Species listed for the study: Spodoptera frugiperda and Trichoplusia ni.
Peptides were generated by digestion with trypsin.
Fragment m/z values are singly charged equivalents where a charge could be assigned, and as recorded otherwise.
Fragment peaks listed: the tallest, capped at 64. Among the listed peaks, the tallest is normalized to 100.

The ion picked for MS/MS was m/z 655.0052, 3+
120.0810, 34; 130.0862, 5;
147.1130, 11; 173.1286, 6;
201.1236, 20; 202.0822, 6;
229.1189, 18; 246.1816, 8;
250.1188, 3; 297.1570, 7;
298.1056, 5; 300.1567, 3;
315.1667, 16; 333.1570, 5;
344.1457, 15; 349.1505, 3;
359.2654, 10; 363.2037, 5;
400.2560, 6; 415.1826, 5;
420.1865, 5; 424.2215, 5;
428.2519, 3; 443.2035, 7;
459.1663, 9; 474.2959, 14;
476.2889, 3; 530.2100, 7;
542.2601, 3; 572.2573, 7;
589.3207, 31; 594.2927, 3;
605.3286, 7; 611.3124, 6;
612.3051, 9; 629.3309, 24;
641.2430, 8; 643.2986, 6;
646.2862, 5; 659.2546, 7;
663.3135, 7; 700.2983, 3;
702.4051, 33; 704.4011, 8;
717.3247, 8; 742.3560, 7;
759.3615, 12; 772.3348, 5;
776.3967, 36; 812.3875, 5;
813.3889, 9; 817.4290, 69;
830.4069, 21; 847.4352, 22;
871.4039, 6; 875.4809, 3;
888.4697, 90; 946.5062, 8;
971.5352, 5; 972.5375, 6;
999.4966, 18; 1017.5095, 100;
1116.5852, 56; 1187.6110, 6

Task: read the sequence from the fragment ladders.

The neutral mass of the precursor (m/z 655.0052, 3+) is 1961.994 Da.

y series | from C-terminus | start H2O + H+ (19.018):
y1 147.1130: +128.0952 = K
y2 246.1816: +99.0686 = V
y3 359.2654: +113.0838 = L/I
y4 474.2959: +115.0305 = D
y5 589.3207: +115.0248 = D
y6 702.4051: +113.0844 = L/I
y7 817.4290: +115.0239 = D
y8 888.4697: +71.0407 = A
y9 1017.5095: +129.0398 = E
y10 1116.5852: +99.0757 = V
y11 1187.6110: +71.0258 = A
Spacing between the final y ion and MH+: 775.39 = a gap of unknown composition

b ladder (N-terminus first), start = proton (1.007):
b2 201.1236: +200.1163 = a gap that fits L/I + S, or T + V (order open)
b3 315.1667: +114.0431 = N
b4 428.2519: +113.0852 = L/I
b6 629.3309: +201.0790 = a gap that fits N + S (order open)
b7 776.3967: +147.0658 = F
b8 847.4352: +71.0385 = A
b9 946.5062: +99.0710 = V

Result: <gap 200.1163>NL<gap 201.0790>FAVEADLDDLVK, incomplete where a mass is shown. Read L as L or I.

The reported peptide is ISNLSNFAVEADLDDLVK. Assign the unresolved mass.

200.1163 Da is IS, whose residues add up to 200.116.
201.0790 Da is SN, whose residues add up to 201.075.
Peptide mass: 1961.995 Da (calculated).

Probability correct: 99%
Labelled peaks:
m/z 120.0810: F immonium
m/z 130.0862: y1-17
m/z 147.1130: y1
m/z 173.1286: a2
m/z 201.1236: b2
m/z 202.0822: SN internal
m/z 229.1189: VE internal
m/z 246.1816: y2
m/z 297.1570: b3-18
m/z 300.1567: AVE internal
m/z 315.1667: b3
m/z 333.1570: NFA internal
m/z 344.1457: DLD internal
m/z 349.1505: SNF internal
m/z 359.2654: y3
m/z 400.2560: a4
m/z 415.1826: VEAD internal
m/z 420.1865: SNFA internal
m/z 428.2519: b4
m/z 474.2959: y4
m/z 589.3207: y5
m/z 611.3124: b6-18
m/z 612.3051: b6-17
m/z 629.3309: b6
m/z 702.4051: y6
m/z 759.3615: b7-17
m/z 776.3967: b7
m/z 817.4290: y7
m/z 830.4069: b8-17
m/z 847.4352: b8
m/z 888.4697: y8
m/z 946.5062: b9
m/z 999.4966: y9-18
m/z 1017.5095: y9
m/z 1116.5852: y10
m/z 1187.6110: y11